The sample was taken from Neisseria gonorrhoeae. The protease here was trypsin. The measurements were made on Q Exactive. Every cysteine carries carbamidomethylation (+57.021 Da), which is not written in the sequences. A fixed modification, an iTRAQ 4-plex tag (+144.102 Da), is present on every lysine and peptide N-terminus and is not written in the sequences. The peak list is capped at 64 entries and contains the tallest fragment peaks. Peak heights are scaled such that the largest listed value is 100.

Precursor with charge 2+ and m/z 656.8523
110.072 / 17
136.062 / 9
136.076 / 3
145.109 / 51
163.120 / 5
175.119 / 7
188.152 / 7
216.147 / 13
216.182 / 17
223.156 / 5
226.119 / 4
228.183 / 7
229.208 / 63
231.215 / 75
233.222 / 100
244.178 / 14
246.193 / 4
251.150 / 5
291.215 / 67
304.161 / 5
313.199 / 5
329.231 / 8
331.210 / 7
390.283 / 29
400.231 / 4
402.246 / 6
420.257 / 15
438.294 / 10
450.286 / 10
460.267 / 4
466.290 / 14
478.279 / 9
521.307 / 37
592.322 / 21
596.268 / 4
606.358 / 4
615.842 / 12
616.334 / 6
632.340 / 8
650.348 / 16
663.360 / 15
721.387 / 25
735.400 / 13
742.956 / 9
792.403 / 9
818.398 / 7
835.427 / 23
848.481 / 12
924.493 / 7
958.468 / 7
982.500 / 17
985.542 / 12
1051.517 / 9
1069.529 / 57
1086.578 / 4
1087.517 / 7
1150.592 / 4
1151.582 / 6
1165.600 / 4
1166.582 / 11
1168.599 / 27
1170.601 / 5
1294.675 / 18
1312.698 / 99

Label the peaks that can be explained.
1312.70 = p, 291.22 = y1, 1069.53 = y8, 145.11 = tag ion, 521.31 = y3, 721.39 = y5, 835.43 = y6, 592.32 = b4, 982.50 = y7, 216.18 = a1, 650.35 = y4, 420.26 = y2, 663.36 = b5, 244.18 = b1, 450.29 = a3, 792.40 = b6, 1051.52 = y8-H2O, 478.28 = b3, 632.34 = y4-H2O, 331.21 = b2, 818.40 = y6-NH3, 402.25 = y2-H2O, 313.20 = b2-H2O, 460.27 = b3-H2O

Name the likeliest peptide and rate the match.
{"VSFNAETEK": 0.99}
Likely also present: AIHIETDVK/2 at m/z 657.39, with 329.23 = b2, 390.28 = y2, 466.29 = b3, 606.36 = y4, 735.40 = y5, 848.48 = y6, 924.49 = b7, 985.54 = y7